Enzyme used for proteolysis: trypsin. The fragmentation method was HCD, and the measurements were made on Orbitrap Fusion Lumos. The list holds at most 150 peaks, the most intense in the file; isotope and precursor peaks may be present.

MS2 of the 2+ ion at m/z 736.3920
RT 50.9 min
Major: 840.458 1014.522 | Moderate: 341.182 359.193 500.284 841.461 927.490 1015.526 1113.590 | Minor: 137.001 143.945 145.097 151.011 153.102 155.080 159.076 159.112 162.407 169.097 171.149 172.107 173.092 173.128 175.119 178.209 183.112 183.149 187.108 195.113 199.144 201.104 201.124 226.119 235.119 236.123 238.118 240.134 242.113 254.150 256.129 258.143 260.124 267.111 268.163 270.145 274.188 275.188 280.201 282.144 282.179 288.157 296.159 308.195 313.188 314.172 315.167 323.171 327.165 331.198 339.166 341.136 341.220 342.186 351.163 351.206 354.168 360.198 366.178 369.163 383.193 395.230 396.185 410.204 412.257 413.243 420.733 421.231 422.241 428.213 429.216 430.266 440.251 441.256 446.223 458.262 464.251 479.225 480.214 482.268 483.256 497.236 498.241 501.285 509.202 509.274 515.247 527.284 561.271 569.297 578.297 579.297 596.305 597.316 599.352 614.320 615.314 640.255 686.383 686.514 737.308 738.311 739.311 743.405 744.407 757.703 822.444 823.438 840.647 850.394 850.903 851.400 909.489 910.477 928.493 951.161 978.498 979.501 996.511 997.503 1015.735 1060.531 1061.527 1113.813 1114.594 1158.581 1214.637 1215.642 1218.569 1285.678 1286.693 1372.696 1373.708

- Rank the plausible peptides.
  VSATVSSPGSVPEVR
ID confidence: 0.99

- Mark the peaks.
  175.119 [y_1]; 274.188 [y_2]; 500.284 [y_4]; 599.352 [y_5]; 686.383 [y_6]; 743.405 [y_7]; 840.458 [y_8]; 420.733 [y_8²⁺]; 927.490 [y_9]; 464.251 [y_9²⁺]; 1014.522 [y_10]; 1113.590 [y_11]; 1214.637 [y_12]; 1285.678 [y_13]; 1372.696 [y_14]; 187.108 [b_2]; 258.143 [b_3]; 359.193 [b_4]; 458.262 [b_5]; 482.268 [y_4-H2O]; 483.256 [y_4-NH3]; 822.444 [y_8-H2O]; 823.438 [y_8-NH3]; 996.511 [y_10-H2O]; 169.097 [b_2-H2O]; 240.134 [b_3-H2O]; 341.182 [b_4-H2O]; 440.251 [b_5-H2O]; 527.284 [b_6-H2O]; 614.320 [b_7-H2O]; 159.112 [a_2]; 331.198 [a_4]; 430.266 [a_5]; 145.097 [int. AT-CO]; 155.080 [int. PG]; 159.076 [int. SA]; 173.092 [int. AT]; 173.128 [int. TV-CO]; 183.112 [int. TV-H2O]; 201.124 [int. TV]; 242.113 [int. SPG]; 260.124 [int. SAT]; 270.145 [int. TVS-H2O]; 288.157 [int. TVS]; 342.186 [b_4-H2O M+1]; 360.198 [b_4 M+1]; 421.231 [y_8²⁺ M+1]; 441.256 [b_5-H2O M+1]; 501.285 [y_4 M+1]; 744.407 [y_7 M+1]; 841.461 [y_8 M+1]; 928.493 [y_9 M+1]; 1015.526 [y_10 M+1]; 1114.594 [y_11 M+1]; 1215.642 [y_12 M+1]; 1373.708 [y_14 M+1]
Looks chimeric with: HPHEPHEHGRPPPPDKRDHLHGPPLPQGTPPLLPMSC(cam)SR (6+, m/z 735.54): 235.119 [b_2]; 640.255 [y_5]; 737.308 [y_6]; 850.394 [y_7]; 1060.531 [y_9]